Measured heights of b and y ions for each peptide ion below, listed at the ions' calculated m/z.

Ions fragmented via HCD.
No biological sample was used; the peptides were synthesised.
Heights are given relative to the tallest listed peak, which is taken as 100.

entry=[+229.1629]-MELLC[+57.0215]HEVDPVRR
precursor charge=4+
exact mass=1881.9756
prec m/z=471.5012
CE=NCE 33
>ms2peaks
175.119[12%] = y1
264.174[100%] = y4(2+)
331.220[1%] = y2
336.518[3%] = y8(3+)
361.211[4%] = b1
389.861[2%] = y9(3+)
430.288[2%] = y3
435.743[9%] = y7(2+)
490.253[24%] = b2
504.273[14%] = y8(2+)
507.259[5%] = b6(2+)
527.341[11%] = y4
571.780[13%] = b7(2+)
584.288[13%] = y9(2+)
603.337[30%] = b3
621.315[2%] = b8(2+)
640.830[3%] = y10(2+)
678.828[18%] = b9(2+)
716.421[15%] = b4
741.437[1%] = y6
876.452[11%] = b5

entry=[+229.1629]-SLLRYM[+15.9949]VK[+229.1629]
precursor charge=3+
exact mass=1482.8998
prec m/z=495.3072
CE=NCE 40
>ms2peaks
238.176[1%] = y2(2+)
317.202[27%] = b1
350.239[66%] = b4(2+)
376.276[100%] = y1
430.286[84%] = b2
431.771[7%] = b5(2+)
471.276[1%] = y5(2+)
475.344[75%] = y2
505.289[2%] = b6(2+)
527.818[2%] = y6(2+)
543.370[40%] = b3
554.823[1%] = b7(2+)
584.360[2%] = y7(2+)
622.380[8%] = y3
785.443[3%] = y4
862.535[1%] = b5

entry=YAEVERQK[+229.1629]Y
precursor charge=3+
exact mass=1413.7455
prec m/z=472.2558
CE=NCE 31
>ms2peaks
182.081[3%] = y1
235.108[10%] = b2
364.150[1%] = b3
412.253[6%] = y4(2+)
476.774[11%] = y5(2+)
526.309[27%] = y6(2+)
539.339[7%] = y2
590.830[92%] = y7(2+)
617.343[3%] = b8(2+)
626.348[100%] = y8(2+)
667.398[3%] = y3

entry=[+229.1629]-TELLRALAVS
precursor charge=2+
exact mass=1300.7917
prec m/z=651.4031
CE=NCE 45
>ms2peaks
106.050[2%] = y1
205.118[10%] = y2
331.218[19%] = b1
421.768[39%] = b5(2+)
457.287[11%] = b6(2+)
460.260[60%] = b2
513.829[23%] = b7(2+)
549.348[20%] = b8(2+)
573.345[100%] = b3
616.378[4%] = y6
686.429[37%] = b4
729.462[8%] = y7
842.530[18%] = b5
913.567[7%] = b6
971.588[8%] = y9

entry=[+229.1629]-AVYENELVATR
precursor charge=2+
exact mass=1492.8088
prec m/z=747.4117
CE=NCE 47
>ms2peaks
175.119[69%] = y1
276.167[12%] = y2
301.207[100%] = b1
347.204[13%] = y3
400.276[50%] = b2
446.272[7%] = y4
559.356[11%] = y5
563.339[22%] = b3
688.399[2%] = y6
692.382[24%] = b4
802.442[5%] = y7
806.425[22%] = b5
931.484[2%] = y8
935.467[21%] = b6
1048.551[2%] = b7
1094.548[2%] = y9

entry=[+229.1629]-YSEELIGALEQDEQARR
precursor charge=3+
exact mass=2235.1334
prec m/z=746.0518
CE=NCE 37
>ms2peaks
175.119[54%] = y1
265.662[29%] = y4(2+)
330.183[100%] = y5(2+)
387.696[8%] = y6(2+)
393.234[21%] = b1
402.257[4%] = y3
451.726[29%] = y7(2+)
480.266[8%] = b2
516.247[8%] = y8(2+)
530.316[4%] = y4
572.789[8%] = y9(2+)
608.307[8%] = y10(2+)
609.308[25%] = b3
636.818[12%] = y11(2+)
659.358[12%] = y5
693.360[8%] = y12(2+)
738.351[88%] = b4
749.902[17%] = y13(2+)
774.385[4%] = y6
814.424[8%] = y14(2+)
851.435[75%] = b5
902.444[4%] = y7
922.461[17%] = y16(2+)
964.519[17%] = b6
1021.540[17%] = b7
1031.518[17%] = b16(2+)
1092.578[17%] = b8

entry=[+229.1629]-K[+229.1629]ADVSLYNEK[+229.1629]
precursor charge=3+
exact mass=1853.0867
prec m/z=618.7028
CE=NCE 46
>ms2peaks
294.218[4%] = b1(2+)
329.736[3%] = b2(2+)
376.276[20%] = y1
387.250[100%] = b3(2+)
436.784[11%] = b4(2+)
480.300[25%] = b5(2+)
505.318[10%] = y2
536.842[5%] = b6(2+)
587.428[7%] = b1
618.374[11%] = b7(2+)
619.361[21%] = y3
658.465[2%] = b2
773.492[23%] = b3
782.425[7%] = y4
872.561[5%] = b4
895.509[2%] = y5
959.593[7%] = b5
982.541[2%] = y6
1072.677[1%] = b6
1081.609[1%] = y7

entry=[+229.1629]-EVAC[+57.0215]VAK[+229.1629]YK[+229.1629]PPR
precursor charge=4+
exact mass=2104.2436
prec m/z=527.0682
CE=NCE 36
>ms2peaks
175.119[58%] = y1
272.172[10%] = y2
359.213[39%] = b1
363.745[11%] = y4(2+)
369.224[53%] = y3
445.276[11%] = y5(2+)
458.281[34%] = b2
526.318[11%] = y9(3+)
529.318[46%] = b3
579.683[100%] = b9(3+)
583.020[36%] = y11(3+)
608.860[25%] = b7(2+)
623.905[15%] = y6(2+)
644.385[18%] = b11(3+)
659.424[22%] = y7(2+)
689.349[39%] = b4
708.958[14%] = y8(2+)
788.417[18%] = b5
788.974[13%] = y9(2+)
824.492[21%] = y10(2+)
859.455[13%] = b6
874.026[19%] = y11(2+)